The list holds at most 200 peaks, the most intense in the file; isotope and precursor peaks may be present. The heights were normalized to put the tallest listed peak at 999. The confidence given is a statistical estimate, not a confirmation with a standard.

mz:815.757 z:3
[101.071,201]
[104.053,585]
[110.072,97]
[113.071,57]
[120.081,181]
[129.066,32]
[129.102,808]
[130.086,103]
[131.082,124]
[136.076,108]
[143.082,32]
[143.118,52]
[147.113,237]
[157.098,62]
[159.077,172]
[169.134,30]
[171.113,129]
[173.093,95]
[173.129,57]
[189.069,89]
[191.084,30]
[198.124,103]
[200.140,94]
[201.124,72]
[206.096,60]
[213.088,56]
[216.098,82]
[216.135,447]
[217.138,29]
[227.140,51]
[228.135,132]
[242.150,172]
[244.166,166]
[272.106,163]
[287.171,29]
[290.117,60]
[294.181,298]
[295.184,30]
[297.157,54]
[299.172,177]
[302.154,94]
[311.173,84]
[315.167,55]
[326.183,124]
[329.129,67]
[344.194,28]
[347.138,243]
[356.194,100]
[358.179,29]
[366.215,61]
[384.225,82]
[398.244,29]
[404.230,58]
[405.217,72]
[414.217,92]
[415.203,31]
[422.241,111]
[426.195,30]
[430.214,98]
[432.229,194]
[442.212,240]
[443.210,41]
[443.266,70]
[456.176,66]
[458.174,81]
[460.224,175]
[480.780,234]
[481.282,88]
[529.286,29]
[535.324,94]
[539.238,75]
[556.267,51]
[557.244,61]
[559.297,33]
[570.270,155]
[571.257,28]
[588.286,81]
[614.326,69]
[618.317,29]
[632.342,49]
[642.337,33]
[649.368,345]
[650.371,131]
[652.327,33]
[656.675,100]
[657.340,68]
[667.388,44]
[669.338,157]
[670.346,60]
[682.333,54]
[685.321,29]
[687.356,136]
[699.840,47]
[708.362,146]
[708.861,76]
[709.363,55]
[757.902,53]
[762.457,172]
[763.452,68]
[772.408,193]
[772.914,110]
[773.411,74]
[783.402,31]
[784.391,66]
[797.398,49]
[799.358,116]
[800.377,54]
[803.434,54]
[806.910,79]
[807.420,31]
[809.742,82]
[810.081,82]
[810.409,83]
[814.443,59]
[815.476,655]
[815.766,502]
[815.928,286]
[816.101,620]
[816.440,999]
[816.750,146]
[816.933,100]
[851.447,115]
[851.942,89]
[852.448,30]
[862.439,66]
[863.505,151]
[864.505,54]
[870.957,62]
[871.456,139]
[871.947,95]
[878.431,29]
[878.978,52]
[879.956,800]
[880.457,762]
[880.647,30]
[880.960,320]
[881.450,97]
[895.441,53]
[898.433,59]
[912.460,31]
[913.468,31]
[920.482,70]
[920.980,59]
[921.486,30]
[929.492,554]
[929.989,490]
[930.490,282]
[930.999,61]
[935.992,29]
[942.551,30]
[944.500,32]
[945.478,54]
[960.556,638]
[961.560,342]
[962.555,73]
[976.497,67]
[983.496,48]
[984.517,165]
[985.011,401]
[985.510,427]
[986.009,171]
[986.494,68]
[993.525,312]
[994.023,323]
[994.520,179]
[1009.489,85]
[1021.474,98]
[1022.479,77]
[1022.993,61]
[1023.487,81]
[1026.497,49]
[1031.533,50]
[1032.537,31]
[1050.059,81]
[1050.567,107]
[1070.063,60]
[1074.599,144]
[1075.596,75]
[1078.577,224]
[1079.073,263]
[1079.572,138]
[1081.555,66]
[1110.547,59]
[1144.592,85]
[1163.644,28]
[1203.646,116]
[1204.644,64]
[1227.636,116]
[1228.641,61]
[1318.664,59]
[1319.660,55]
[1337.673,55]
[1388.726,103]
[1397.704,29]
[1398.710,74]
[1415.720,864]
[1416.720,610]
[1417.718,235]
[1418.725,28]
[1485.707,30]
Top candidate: GTMGLQVGASKPDENPTINLQFK (near certain)
Chemical formula: C106H173N29O35S
Calculated mass: 2444.2370 Da
Matched intensity: 71%
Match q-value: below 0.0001
Source protein: AP-3 complex subunit mu-2 (Ap3m2, Q8R2R9)
Position in protein: 356-378
Organism: Mus musculus
Measured neutral mass: 2444.249 Da
Order not fixed by the main ion series: G1-T2, A9-S10
Labelled peaks:
| m/z | ion |
|---|---|
| 101.07 | immonium Q |
| 104.05 | immonium M |
| 120.08 | immonium F |
| 129.07 | internal GA |
| 129.10 | y_1-H2O |
| 130.09 | y_1-NH3 |
| 131.08 | a_2 |
| 143.12 | internal GL-CO |
| 147.11 | y_1 |
| 157.10 | internal VG |
| 159.08 | b_2 |
| 171.11 | internal GL |
| 189.07 | internal MG |
| 198.12 | internal SK-H2O |
| 200.14 | internal QV-CO |
| 213.09 | internal PD |
| 216.10 | internal GAS |
| 216.14 | internal SK |
| 217.14 | internal SK iso1 |
| 228.14 | internal QV |
| 242.15 | internal LQ |
| 272.11 | b_3-H2O |
| 287.17 | internal ASK |
| 290.12 | b_3 |
| 294.18 | y_2 |
| 295.18 | y_2 iso1 |
| 299.17 | internal GLQ |
| 302.15 | internal MGL |
| 315.17 | internal VGAS |
| 329.13 | b_4-H2O |
| 344.19 | internal GASK |
| 347.14 | b_4 |
| 356.19 | internal NLQ |
| 384.23 | internal ASKP |
| 404.23 | y_3-H2O |
| 405.22 | y_3-NH3 |
| 422.24 | y_3 |
| 430.21 | internal MGLQ |
| 432.23 | a_5 |
| 442.21 | b_5-H2O |
| 456.18 | internal PDEN |
| 460.22 | b_5 |
| 480.78 | y_8++ |
| 481.28 | y_8++ iso1 |
| 529.29 | y_9-NH3++ |
| 535.32 | y_4 |
| 570.27 | b_6-H2O |
| 571.26 | b_6-NH3 |
| 588.29 | b_6 |
| 632.34 | y_5-NH3 |
| 649.37 | y_5 |
| 650.37 | y_5 iso1 |
| 669.34 | b_7-H2O |
| 670.35 | b_7-H2O iso1 |
| 687.36 | b_7 |
| 699.84 | y_12-NH3++ |
| 708.36 | y_12++ |
| 708.86 | y_12++ iso1 |
| 709.36 | y_12++ iso2 |
| 762.46 | y_6 |
| 772.41 | y_13++ |
| 772.91 | y_13++ iso1 |
| 773.41 | y_13++ iso2 |
| 797.40 | b_9-H2O |
| 806.91 | y_14-H2O++ |
| 809.74 | prec-H2O+++ |
| 810.08 | prec-H2O+++ iso1 |
| 810.41 | prec-H2O+++ iso2 |
| 851.45 | y_15++ |
| 851.94 | y_15++ iso1 |
| 852.45 | y_15++ iso2 |
| 863.51 | y_7 |
| 864.51 | y_7 iso1 |
| 870.96 | y_16-H2O++ |
| 871.46 | y_16-NH3++ |
| 879.96 | y_16++ |
| 880.46 | y_16++ iso1 |
| 880.96 | y_16++ iso2 |
| 920.48 | y_17-H2O++ |
| 920.98 | y_17-H2O++ iso1 |
| 921.49 | y_17-H2O++ iso2 |
| 929.49 | y_17++ |
| 929.99 | y_17++ iso1 |
| 930.49 | y_17++ iso2 |
| 931.00 | y_17++ iso3 |
| 942.55 | y_8-H2O |
| 960.56 | y_8 |
| 961.56 | y_8 iso1 |
| 984.52 | y_18-H2O++ |
| 985.01 | y_18-NH3++ |
| 985.51 | y_18-NH3++ iso1 |
| 986.01 | y_18-NH3++ iso2 |
| 993.53 | y_18++ |
| 994.02 | y_18++ iso1 |
| 994.52 | y_18++ iso2 |
| 1050.06 | y_19++ |
| 1050.57 | y_19++ iso1 |
| 1070.06 | y_20-NH3++ |
| 1074.60 | y_9 |
| 1075.60 | y_9 iso1 |
| 1078.58 | y_20++ |
| 1079.07 | y_20++ iso1 |
| 1079.57 | y_20++ iso2 |
| 1203.65 | y_10 |
| 1204.64 | y_10 iso1 |
| 1318.66 | y_11 |
| 1319.66 | y_11 iso1 |
| 1397.70 | y_12-H2O |
| 1398.71 | y_12-NH3 |
| 1415.72 | y_12 |
| 1416.72 | y_12 iso1 |
| 1417.72 | y_12 iso2 |
| 1418.73 | y_12 iso3 |
| 1485.71 | b_15 |

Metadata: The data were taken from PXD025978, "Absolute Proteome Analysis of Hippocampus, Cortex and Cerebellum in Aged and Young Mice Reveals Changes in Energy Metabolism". This sample is of Mus musculus origin. Experimental condition: strain: C57BL/10J; extract: SDS lysate, MED FASP LysC and trypsin digest. The proteins underwent trypsin digestion. Run on Q Exactive HF, fragmented with HCD.